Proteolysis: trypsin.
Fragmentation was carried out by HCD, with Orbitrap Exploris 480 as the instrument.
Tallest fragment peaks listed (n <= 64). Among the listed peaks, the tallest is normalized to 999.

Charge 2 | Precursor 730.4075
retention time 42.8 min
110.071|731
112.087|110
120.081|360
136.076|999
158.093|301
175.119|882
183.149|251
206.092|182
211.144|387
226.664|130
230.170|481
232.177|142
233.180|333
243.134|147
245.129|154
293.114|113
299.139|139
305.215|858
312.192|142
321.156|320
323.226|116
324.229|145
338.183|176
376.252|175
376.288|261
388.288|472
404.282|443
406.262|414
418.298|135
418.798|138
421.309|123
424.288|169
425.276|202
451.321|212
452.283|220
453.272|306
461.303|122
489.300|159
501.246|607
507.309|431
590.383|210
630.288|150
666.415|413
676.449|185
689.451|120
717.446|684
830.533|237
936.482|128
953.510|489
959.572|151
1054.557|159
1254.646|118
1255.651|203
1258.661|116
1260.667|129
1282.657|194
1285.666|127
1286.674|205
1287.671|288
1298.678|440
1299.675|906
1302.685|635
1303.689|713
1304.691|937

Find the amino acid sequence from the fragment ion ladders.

Taking the precursor at m/z 730.4075 with its charge of 2+, we get a neutral mass of 1458.800 Da.

The y series is read from the C-terminus and starts from water plus a proton (19.018):
y1 175.119: +156.101 = R
y2 338.183: +163.064 = Y
y3 501.246: +163.063 = Y
y4 630.288: +129.042 = E
y? 953.510: +323.222 = a gap of unknown composition
y? 1054.557: +101.047 = T
Remainder from the last y ion to MH+: 405.25 = T with the terminal +304.21

Here is the b series, read from the N-terminus and starting from a proton (1.007):
b1 406.262: +405.255 = T with the terminal +304.21
b2 507.309: +101.047 = T
b4 717.446: +210.137 = a gap consistent with L/I + P
b5 830.533: +113.087 = L/I
b6 959.572: +129.039 = E
Subtracting water and the last b ion from MH+: 482.23 = a gap of unknown composition

These steps get as far as [+304.2071]-TT{210.137}LEYYR, leaving the gaps open. I and L are not distinguished.

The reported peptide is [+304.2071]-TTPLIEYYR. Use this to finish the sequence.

210.137 = PL (calculated 210.137)
Total: 1458.804 Da calculated, 1458.800 Da from the precursor.

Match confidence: 99%
What each peak is:
m/z 112.087: imm R-NH3
m/z 136.076: imm Y
m/z 158.093: y1-NH3
m/z 175.119: y1
m/z 305.215: cleaved tag
m/z 312.192: internal-TPL
m/z 321.156: y2-NH3
m/z 324.229: internal-PLI
m/z 338.183: y2
m/z 406.262: b1
m/z 425.276: internal-TPLI
m/z 453.272: internal-PLIE
m/z 489.300: b2-H2O
m/z 501.246: y3
m/z 507.309: b2
m/z 630.288: y4
m/z 689.451: a4
m/z 717.446: b4
m/z 830.533: b5
m/z 936.482: y7-NH3
m/z 953.510: y7
m/z 959.572: b6
m/z 1054.557: y8